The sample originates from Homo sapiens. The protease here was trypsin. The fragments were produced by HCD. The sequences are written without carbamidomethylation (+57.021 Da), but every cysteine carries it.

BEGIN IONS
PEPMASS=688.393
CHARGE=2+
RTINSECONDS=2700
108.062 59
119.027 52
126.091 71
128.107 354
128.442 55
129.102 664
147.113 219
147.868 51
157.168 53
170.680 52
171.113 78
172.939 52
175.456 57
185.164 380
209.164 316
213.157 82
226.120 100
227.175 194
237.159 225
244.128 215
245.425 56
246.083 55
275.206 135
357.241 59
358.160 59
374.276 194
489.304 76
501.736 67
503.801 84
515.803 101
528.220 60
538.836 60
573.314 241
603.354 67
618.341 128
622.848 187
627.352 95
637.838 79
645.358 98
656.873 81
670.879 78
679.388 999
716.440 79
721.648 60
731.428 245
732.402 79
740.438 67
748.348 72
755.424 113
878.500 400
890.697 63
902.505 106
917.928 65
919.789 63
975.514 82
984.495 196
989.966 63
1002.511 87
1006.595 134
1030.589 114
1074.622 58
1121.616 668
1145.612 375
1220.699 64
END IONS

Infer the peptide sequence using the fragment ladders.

The precursor has m/z 688.393 and charge 2+, which gives a neutral mass of 1374.771 Da.

y ions in order from the C-terminus, measured from water plus a proton (19.018):
y1 147.113: +128.095 = K
y2 275.206: +128.093 = K
y3 374.276: +99.070 = V
y4 489.304: +115.028 = D
y5 618.341: +129.037 = E
y6 731.428: +113.087 = L/I
y7 878.500: +147.072 = F
y8 1006.595: +128.095 = K
y9 1121.616: +115.021 = D
y10 1220.699: +99.083 = V
The gap from the last y ion to the whole peptide (MH+) is 155.08, which corresponds to L/I with the terminal +42.01

The b-ion series, read from the N-terminus, with a start of 1.007 (one proton):
b 645.358: +644.351 = a gap, not read here
b 1002.511: +357.153 = a gap, not read here
Beyond the last b ion, up to the whole peptide (MH+, less water): 355.26 = a gap, not read here

The matching peptide is [Acetyl]-LVDKFLEDVKK; 1374.776 Da is its calculated mass. Telling L from I takes more than these masses.

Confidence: firm, 99%
Ions assigned: 147.113 = y1+, 275.206 = y2+, 374.276 = y3+, 489.304 = y4+, 618.341 = y5+, 731.428 = y6+, 878.500 = y7+, 1006.595 = y8+, 503.801 = y8++, 1121.616 = y9+, 1220.699 = y10+, 645.358 = b5+, 1002.511 = b8+, 129.102 = y1-H2O+, 237.159 = b2-H2O+, 627.352 = b5-H2O+, 740.438 = b6-H2O+, 984.495 = b8-H2O+, 128.107 = a1+, 227.175 = a2+, 679.388 = precursor-H2O++, 244.128 = internal DK, 358.160 = internal LED